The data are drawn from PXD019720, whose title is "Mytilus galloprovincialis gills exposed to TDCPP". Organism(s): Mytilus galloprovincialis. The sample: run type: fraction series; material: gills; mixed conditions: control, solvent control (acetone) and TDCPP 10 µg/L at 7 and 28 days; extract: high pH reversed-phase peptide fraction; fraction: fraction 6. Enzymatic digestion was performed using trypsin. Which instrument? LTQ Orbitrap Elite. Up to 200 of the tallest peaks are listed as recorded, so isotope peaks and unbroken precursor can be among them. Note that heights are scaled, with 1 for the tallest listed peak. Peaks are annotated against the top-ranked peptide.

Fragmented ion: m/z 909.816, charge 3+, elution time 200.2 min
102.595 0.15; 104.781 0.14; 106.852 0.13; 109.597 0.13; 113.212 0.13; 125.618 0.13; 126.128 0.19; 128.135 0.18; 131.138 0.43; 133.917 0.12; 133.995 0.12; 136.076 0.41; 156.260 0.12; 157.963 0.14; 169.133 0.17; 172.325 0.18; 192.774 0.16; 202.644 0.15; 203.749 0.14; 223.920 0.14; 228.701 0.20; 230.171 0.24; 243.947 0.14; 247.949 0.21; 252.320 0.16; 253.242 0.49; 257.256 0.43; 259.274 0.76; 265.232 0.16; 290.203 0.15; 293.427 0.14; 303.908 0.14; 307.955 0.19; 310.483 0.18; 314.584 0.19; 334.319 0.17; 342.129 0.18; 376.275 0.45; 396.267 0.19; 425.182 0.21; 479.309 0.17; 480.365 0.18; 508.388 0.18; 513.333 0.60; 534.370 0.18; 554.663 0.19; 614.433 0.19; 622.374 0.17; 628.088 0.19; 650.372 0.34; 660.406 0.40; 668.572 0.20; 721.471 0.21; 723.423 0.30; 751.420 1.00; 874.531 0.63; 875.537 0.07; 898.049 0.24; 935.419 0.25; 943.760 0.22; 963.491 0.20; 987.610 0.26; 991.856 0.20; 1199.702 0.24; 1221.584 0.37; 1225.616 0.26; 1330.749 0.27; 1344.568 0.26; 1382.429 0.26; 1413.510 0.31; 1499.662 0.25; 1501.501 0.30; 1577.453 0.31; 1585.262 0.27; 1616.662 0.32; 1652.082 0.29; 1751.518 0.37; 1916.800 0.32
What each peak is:
y1 +K[TMT6plex] 376.28
y2 +H 513.33
y3 +F 660.41
y5 +TL 874.53
y6 +I 987.61
b4 650.37
b5 +T 751.42
b7 +PD 963.49
b9 +EE 1221.58
b11 +YD 1499.66
a4 622.37
a5 723.42
internal-PDE 342.13
imm. Y 136.08
whole tag 230.17
tag reporter 126.13
tag reporter 128.14
tag reporter 131.14
y5 M+1 875.54
Possible peptides:
  [TMT6plex]-SIGYTPDEEYDQLITLFHK[TMT6plex] (99%)
Calculated monoisotopic mass: 2726.4209 Da
Explained intensity: 34%
Backbone bonds with an ion: 10 of 18
Organism: Mytilus galloprovincialis
Residues the ladder does not order: S1-Y4, P6-D7, Y10-D11, Q12-L13, T15-L16